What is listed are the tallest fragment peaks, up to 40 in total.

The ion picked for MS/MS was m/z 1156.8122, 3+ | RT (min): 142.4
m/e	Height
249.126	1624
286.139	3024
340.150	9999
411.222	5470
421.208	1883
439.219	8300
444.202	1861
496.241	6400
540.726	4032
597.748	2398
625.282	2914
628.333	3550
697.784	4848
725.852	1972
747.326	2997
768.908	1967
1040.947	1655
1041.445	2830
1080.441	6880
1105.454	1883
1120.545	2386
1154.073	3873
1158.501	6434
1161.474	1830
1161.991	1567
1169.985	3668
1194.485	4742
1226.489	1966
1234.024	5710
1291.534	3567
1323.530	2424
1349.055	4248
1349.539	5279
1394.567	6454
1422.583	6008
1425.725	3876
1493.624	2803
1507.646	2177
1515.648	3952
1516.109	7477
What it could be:
1) [-17.0265]-QVEVGEFDDGAEETEEEVVAENPC[+57.0215]QNHHC[+57.0215]K	almost certain
Modified residues: cyclisation to pyroglutamate on the N-terminus, carbamidomethylation on C24 and carbamidomethylation on C29 | Mass error: -0.2 ppm | Explained intensity: 69% | Source protein: SPARC (SPARC, P09486) | Position in protein: 49-78 | Observed mass: 3467.415 Da
Fragment ions: 286.139 int. EVG, 340.150 b3, 411.222 a4, 421.208 b4-H2O, 439.219 b4, 444.202 y3, 496.241 b5, 540.726 y8++, 597.748 y9++, 625.282 b6, 697.784 y11++, 747.326 y12++, 1040.947 y17++, 1041.445 y17++ 13C, 1080.441 y8, 1105.454 y18++, 1161.474 y19-NH3++, 1169.985 y19++, 1194.485 y9, 1234.024 y21++, 1291.534 y22++, 1323.530 y10, 1349.055 y23++, 1394.567 y11, 1422.583 y24++, 1493.624 y12

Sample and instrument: The specimen is from Homo sapiens. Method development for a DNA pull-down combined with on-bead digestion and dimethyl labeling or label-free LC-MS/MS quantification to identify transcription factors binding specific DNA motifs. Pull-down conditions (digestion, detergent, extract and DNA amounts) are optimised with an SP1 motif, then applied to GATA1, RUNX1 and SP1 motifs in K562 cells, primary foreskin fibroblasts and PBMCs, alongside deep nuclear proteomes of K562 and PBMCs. The sample: material: peripheral blood mononuclear cell nuclear extract; treatment: none (nuclear proteome); extract: nuclear extract, FASP digest; method: label-free, SAX fractionation; fraction: SAX pH 3. The technique used to fragment the peptides was HCD.